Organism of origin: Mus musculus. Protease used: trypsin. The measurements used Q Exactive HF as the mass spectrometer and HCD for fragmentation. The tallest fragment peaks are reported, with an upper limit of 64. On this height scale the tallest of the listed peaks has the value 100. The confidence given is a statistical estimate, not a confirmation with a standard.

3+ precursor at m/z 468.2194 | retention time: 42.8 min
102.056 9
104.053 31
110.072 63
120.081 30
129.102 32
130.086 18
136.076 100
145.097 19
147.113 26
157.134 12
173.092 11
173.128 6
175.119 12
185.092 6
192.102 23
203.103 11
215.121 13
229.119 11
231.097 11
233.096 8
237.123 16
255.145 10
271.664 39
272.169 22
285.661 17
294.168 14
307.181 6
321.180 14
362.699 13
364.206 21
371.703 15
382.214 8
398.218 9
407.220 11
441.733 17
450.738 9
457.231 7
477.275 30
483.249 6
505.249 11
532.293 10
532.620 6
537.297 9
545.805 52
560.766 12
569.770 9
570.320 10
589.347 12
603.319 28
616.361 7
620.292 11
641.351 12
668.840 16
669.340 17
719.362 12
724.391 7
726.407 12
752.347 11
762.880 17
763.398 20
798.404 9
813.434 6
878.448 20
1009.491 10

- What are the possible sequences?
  {"YTEMDFARAGNK": 0.99}

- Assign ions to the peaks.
  102.056 → imm E
104.053 → imm M
120.081 → imm F
129.102 → y1-H2O+
130.086 → y1-NH3+
136.076 → imm Y
147.113 → y1+
237.123 → a2+
382.214 → y7++
505.249 → y9++
560.766 → y10-H2O++
569.770 → y10++
620.292 → y11++
878.448 → y8+
1009.491 → y9+

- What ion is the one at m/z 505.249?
  The annotation at m/z 505.249 is y9++, which stands for the last 9 residues (MDFARAGNK), charge 2+.

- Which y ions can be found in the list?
  y1, y7, y8, y9, y10 and y11.

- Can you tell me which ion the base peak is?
  m/z 136.076 is identified as imm Y, representing the immonium ion of tyrosine.